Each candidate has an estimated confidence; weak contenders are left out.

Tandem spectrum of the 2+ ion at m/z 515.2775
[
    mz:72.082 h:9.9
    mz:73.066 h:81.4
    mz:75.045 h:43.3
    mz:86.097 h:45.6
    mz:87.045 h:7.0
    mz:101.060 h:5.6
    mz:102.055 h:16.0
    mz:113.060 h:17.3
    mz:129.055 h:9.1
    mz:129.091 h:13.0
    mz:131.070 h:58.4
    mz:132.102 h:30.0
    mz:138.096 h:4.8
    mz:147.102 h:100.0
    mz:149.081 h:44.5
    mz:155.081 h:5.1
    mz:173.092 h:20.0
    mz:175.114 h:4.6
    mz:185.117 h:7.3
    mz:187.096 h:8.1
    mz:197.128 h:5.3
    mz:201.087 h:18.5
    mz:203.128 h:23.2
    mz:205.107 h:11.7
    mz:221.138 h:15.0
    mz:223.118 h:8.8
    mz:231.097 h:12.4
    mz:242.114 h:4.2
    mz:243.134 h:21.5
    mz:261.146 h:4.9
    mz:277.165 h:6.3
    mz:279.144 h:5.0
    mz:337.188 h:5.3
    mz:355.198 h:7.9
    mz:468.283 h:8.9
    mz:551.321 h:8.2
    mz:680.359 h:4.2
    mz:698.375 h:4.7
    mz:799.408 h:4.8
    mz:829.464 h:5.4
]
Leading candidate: AEPGSILTEL (0.90)
Monoisotopic mass: 1028.5390 Da
Bond coverage: 3 of 9
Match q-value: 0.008
Taxon: Homo sapiens
Fragment annotation:
  132.102 y1
  261.146 y2
  829.464 y8
  201.087 b2
  243.134 y2-18
  173.092 a2
  242.114 int(PGS)
  355.198 int(PGSI)
  468.283 int(PGSIL)
  86.097 imm L/I
  102.055 imm E

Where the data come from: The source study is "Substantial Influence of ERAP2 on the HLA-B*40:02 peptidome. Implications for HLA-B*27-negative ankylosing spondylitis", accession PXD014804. The sample comes from Homo sapiens. The sample: strain: HMy2.C1R transfected with HLA-B*40:02; material: B lymphoblastoid cells; extract: HLA class I-bound peptides (W6/32 immunoaffinity, acid elution). The workflow contained no protease digestion step. Instrument used: Q Exactive. Fragmentation used: HCD.